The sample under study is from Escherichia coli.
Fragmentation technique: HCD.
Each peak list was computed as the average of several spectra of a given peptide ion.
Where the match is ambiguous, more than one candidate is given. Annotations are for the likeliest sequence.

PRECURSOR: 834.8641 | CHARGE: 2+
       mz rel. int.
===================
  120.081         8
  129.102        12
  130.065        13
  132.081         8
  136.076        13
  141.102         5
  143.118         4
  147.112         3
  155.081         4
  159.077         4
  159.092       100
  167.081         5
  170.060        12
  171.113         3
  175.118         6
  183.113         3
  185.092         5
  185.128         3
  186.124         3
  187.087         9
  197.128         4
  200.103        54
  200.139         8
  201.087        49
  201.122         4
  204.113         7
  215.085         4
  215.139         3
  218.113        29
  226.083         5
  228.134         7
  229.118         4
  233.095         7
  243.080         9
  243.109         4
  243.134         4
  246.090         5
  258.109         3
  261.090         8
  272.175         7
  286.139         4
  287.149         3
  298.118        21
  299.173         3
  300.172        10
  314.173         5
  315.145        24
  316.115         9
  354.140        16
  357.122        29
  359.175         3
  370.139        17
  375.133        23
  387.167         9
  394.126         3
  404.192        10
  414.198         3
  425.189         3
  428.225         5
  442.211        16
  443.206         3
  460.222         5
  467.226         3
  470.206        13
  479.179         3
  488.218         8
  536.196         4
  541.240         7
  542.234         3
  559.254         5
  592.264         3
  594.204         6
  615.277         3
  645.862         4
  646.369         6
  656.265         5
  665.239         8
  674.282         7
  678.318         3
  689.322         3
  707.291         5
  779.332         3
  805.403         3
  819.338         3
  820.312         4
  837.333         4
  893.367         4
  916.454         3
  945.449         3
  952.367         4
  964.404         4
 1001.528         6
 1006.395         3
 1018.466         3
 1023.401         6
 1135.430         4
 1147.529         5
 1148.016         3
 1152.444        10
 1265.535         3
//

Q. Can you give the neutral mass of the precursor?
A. Mass (neutral) 1667.714 Da, computed as (m/z − 1.00728) × 2.

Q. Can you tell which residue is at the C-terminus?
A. Residue: alanine (A).

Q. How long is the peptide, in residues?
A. 14 amino acid residues.

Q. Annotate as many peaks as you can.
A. y2 = 218.113, y3 = 404.192, b2 = 261.090, b3 = 375.133, b4 = 488.218, b5 = 559.254, b6 = 674.282, b8 = 952.367, b9 = 1023.401, b10 = 1152.444, b11 = 1265.535, y2-18 = 200.103, y2-17 = 201.087, y3-17 = 387.167, b2-18 = 243.080, b3-18 = 357.122, b4-18 = 470.206, b5-18 = 541.240, b6-18 = 656.265, b7-18 = 819.338, b7-17 = 820.312, b10-17 = 1135.430, a2 = 233.095, a4 = 460.222, int. IA = 185.128, int. NI-28 = 200.139, int. EL-28 = 215.139, int. NI = 228.134, int. EL = 243.134, int. MN = 246.090, int. LW-28 = 272.175, int. WQ-28 = 287.149, int. NIA = 299.173, int. LW = 300.172, int. AEL = 314.173, int. WQ = 315.145, int. DAE = 316.115, int. MNI = 359.175, int. DYD = 394.126, int. NIAD = 414.198, int. LWQ = 428.225, int. YDAE = 479.179, imm. Y = 136.076, imm. W = 159.092, b5-18 M+1 = 542.234

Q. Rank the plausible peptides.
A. {"EMNIADYDAELWQA": "99%"}